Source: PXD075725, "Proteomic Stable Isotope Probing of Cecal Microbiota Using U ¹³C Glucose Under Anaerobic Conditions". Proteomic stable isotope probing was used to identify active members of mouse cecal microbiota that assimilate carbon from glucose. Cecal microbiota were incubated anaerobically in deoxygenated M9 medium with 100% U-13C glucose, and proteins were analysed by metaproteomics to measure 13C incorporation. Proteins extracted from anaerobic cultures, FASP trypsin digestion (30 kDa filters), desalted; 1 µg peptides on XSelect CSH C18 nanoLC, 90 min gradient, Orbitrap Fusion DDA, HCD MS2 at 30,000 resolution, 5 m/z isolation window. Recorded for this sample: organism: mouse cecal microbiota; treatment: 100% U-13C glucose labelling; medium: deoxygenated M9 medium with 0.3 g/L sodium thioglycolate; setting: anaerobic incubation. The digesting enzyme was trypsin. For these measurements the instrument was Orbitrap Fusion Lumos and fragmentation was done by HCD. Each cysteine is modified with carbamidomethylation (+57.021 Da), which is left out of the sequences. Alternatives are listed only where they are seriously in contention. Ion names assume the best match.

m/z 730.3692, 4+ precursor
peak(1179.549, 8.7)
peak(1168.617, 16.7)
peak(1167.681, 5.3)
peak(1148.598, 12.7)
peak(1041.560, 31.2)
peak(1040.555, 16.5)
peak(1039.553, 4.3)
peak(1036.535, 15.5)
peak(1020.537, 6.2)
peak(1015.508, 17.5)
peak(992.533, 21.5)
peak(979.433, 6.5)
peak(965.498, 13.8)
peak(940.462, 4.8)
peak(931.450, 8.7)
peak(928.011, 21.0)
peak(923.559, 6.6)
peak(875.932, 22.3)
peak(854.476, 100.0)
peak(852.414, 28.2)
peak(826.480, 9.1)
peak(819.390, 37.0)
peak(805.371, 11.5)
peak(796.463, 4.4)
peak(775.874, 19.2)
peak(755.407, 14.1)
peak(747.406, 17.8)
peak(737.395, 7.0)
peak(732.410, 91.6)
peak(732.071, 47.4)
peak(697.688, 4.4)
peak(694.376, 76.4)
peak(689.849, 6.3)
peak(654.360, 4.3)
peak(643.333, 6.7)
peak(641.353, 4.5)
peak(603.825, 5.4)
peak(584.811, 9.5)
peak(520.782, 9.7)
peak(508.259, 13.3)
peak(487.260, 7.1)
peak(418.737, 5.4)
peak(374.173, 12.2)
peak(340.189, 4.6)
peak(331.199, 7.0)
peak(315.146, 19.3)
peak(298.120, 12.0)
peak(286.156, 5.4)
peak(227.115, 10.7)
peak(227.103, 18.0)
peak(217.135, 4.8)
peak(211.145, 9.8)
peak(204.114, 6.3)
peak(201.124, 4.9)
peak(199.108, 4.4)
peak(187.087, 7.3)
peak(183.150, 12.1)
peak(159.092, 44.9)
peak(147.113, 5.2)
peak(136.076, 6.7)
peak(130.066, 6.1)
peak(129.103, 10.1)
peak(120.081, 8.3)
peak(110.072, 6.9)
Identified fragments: 227.115 y2 +HA; 852.414 y8; 965.498 y9 +I; 1036.535 y10 +A; 603.825 y12++ +GL; 689.849 y14++ +GD; 775.874 y16++ +GD; 819.390 y17++ +S; 875.932 y18++ +I; 654.360 b6; 755.407 b7 +T; 854.476 b8 +V; 1040.555 b9 +W; 520.782 b9++; 1168.617 b10 +Q; 584.811 b10++; 641.353 b11++ +I; 931.450 y19-NH3++; 737.395 b7-H2O; 418.737 b8-H2O++; 826.480 a8; 201.124 int. TV; 286.156 int. VW; 315.146 int. WQ; 110.072 immonium H; 120.081 immonium F; 159.092 immonium W
Possible peptides:
1. TARPDLTVWQISGDGDGLAIGGNHFIHA | secure, 99%
PTMs: none | Elemental formula: C129H196N38O40 | Theoretical neutral mass: 2917.4471 Da | Mass error: +0.2 ppm | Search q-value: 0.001 | Precursor neutral mass: 2917.448 Da | Cleavage: one end was not made by the enzyme